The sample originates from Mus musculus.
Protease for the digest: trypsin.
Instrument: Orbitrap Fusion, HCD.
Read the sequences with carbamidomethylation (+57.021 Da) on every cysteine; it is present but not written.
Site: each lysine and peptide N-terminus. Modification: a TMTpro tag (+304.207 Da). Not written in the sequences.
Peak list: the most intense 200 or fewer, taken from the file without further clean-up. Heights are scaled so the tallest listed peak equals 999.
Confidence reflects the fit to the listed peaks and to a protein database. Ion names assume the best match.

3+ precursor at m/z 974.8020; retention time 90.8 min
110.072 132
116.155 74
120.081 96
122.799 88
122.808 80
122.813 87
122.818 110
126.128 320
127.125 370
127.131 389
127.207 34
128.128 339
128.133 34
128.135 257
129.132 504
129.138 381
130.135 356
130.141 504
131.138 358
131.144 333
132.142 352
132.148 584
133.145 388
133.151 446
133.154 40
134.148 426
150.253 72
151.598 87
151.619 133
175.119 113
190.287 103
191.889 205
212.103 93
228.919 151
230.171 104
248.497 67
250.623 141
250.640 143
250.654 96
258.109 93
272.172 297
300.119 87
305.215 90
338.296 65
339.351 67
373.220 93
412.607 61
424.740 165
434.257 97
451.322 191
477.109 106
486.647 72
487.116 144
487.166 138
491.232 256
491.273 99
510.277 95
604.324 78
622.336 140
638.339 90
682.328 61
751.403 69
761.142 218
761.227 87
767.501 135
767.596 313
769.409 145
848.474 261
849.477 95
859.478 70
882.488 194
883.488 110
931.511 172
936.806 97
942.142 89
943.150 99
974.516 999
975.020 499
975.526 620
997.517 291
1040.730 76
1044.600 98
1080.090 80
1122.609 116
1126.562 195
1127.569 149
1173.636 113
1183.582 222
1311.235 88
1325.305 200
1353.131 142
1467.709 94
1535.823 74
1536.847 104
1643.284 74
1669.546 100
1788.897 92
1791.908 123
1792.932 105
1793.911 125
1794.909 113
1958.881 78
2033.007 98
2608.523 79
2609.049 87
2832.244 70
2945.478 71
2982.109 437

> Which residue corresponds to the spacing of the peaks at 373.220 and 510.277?
Peak-to-peak difference 137.057; matches histidine (H), residue mass 137.059.

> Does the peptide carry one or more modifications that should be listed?
Yes. To be listed: phosphorylation on T15.

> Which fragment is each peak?
175.119 (y1) | 272.172 (y2) | 373.220 (y3) | 510.277 (y4) | 638.339 (y5) | 848.474 (y7) | 424.740 (y7(2+)) | 434.257 (b1) | 622.336 (b3) | 769.409 (b4) | 882.488 (b5) | 997.517 (b6) | 1126.562 (b7) | 1183.582 (b8) | 931.511 (y8-H3PO4) | 1044.600 (y9-H3PO4) | 1173.636 (y10-H3PO4) | 604.324 (b3-H2O) | 751.403 (b4-H2O) | 942.142 (precursor-H3PO4(3+)) | 110.072 (imm H) | 120.081 (imm F) | 305.215 (cleaved tag) | 126.128 (tag reporter) | 127.125 (tag reporter) | 127.131 (tag reporter) | 128.128 (tag reporter) | 128.133 (tag reporter) | 128.135 (tag reporter) | 129.132 (tag reporter) | 129.138 (tag reporter) | 130.135 (tag reporter) | 130.141 (tag reporter) | 131.138 (tag reporter) | 131.144 (tag reporter) | 132.142 (tag reporter) | 132.148 (tag reporter) | 133.145 (tag reporter) | 133.151 (tag reporter) | 133.154 (tag reporter) | 134.148 (tag reporter) | 849.477 (y7 iso1) | 883.488 (b5 iso1) | 1127.569 (b7 iso1)

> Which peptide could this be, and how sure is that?
1. ESTFLDEGPNEQEIT[Phospho]PLQHTPR, probability 99%

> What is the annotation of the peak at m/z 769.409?
Peak m/z 769.409 -> b4: the first 4 residues (ESTF), charge 1+.

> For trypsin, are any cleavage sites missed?
Zero.